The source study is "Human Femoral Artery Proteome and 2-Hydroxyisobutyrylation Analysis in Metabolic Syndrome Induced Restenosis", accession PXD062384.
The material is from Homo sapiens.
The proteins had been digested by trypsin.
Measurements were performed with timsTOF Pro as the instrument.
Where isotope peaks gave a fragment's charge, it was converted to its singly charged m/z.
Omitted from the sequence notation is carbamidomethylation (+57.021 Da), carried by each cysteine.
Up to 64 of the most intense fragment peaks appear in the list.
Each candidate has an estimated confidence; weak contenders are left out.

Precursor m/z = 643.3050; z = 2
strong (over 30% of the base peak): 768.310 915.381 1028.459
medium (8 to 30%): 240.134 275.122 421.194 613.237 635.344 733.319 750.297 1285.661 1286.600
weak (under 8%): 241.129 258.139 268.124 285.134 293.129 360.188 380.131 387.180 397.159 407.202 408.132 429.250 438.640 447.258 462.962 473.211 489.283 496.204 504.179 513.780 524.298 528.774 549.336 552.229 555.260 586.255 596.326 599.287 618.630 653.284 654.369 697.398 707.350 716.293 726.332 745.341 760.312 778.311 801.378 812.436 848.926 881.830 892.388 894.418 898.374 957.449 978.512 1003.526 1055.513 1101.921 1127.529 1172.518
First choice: ASVLFDTMQHH
Estimated confidence: firm
Alternatives: none in contention
PTMs: none
Calculated monoisotopic mass: 1284.5921 Da
Precursor error: +2.6 ppm
Explained intensity: 48%
Cleavage: one end was not made by the enzyme
Order taken from the database: A1-S2, Q9-H11
Assignments: b3-H2O = 240.13 | y3 = 421.19 | internal SVLF = 447.26 | y4 = 552.23 | y9-H2O^2 = 555.26 | y5 = 653.28 | y6-H2O = 750.30 | y6 = 768.31 | y7 = 915.38 | y8 = 1028.46 | y9 = 1127.53